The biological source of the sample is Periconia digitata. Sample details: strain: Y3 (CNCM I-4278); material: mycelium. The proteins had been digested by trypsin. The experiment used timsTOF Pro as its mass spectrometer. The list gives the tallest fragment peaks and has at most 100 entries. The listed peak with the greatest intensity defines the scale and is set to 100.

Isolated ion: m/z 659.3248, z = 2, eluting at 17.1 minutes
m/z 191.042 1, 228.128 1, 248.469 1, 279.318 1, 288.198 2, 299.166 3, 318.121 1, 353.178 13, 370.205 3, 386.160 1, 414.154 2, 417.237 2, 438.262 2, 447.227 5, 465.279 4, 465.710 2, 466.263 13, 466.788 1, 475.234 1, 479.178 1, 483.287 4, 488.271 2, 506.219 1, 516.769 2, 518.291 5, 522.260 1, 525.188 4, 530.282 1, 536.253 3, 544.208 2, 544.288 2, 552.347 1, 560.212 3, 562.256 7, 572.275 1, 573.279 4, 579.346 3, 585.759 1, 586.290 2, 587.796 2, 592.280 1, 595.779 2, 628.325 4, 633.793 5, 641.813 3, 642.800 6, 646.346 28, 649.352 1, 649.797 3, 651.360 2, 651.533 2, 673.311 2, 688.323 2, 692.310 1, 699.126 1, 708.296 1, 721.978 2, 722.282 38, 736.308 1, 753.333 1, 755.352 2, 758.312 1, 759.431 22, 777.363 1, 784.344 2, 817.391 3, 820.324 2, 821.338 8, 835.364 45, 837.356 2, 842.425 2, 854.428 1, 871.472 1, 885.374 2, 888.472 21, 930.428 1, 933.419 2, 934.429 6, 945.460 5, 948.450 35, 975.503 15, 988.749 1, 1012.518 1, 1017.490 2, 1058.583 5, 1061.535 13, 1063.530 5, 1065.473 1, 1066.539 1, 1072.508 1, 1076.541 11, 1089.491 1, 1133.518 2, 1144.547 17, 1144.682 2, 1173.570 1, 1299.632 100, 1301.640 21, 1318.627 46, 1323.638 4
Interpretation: QQIIIC[+57.0215]DGTNR
Confidence: firm, 99%
Formula: C53H92N18O19S; Theoretical neutral mass: 1316.6507 Da; Precursor mass error: -11.9 ppm; Share of listed intensity explained: 30%; Organism: Periconia digitata; Observed mass: 1316.635 Da; Cleavage: one end was not made by the enzyme
Fragment matches: b3-NH3 at 353.18; b3 at 370.21; y4 at 447.23; b4-H2O at 465.28; b4-NH3 at 466.26; b4 at 483.29; y9-H2O^2 at 522.26; y5 at 562.26; b5-NH3 at 579.35; y10-H2O^2 at 586.29; y6 at 722.28; y7 at 835.36; y8-H2O at 930.43; y8 at 948.45; y9 at 1061.54